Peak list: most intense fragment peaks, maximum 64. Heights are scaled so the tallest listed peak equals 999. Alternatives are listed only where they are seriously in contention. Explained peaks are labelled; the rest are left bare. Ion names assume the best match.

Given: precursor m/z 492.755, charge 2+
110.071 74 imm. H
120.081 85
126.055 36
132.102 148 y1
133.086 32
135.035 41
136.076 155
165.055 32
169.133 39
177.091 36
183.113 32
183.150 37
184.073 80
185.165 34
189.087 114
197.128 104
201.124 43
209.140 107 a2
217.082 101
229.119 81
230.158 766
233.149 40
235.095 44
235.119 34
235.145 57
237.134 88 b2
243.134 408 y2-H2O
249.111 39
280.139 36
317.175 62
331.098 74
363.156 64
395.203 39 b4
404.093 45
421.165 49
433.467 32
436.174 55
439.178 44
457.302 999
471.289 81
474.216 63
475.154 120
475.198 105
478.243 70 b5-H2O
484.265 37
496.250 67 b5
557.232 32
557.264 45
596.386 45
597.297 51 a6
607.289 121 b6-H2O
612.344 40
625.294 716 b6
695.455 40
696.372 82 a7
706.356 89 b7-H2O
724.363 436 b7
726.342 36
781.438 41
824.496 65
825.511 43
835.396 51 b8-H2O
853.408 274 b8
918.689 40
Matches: {"HVSATEVEL": "near certain"}
Modifications: none; Molecular formula: C42H69N11O16; Calculated monoisotopic mass: 983.4924 Da; Share of listed intensity explained: 39%; Backbone bonds with an ion: 6 of 8; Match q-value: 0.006; Protein: Villin-like protein (VILL, O15195); Position in protein: 145-153; Organism: Homo sapiens; Precursor neutral mass: 983.495 Da

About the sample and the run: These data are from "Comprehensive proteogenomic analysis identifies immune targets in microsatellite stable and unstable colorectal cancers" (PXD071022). Sampled organism(s): Homo sapiens. HLA class I immunopeptidomics of primary colorectal tumours was combined with matched RNA-seq. The aim was to find tumour-associated and aberrantly expressed tumour-specific antigens, and to test whether microsatellite-stable tumours are antigen poor compared with microsatellite-unstable ones. Each tumour gave one immunoprecipitation, injected twice. The sample: material: primary tumor tissue (rectum); clinical group: rectum adenocarcinoma; extract: HLA class I peptides (W6/32 immunoprecipitation). The peptides went into the measurement without being digested by a protease. The data come from Orbitrap Ascend.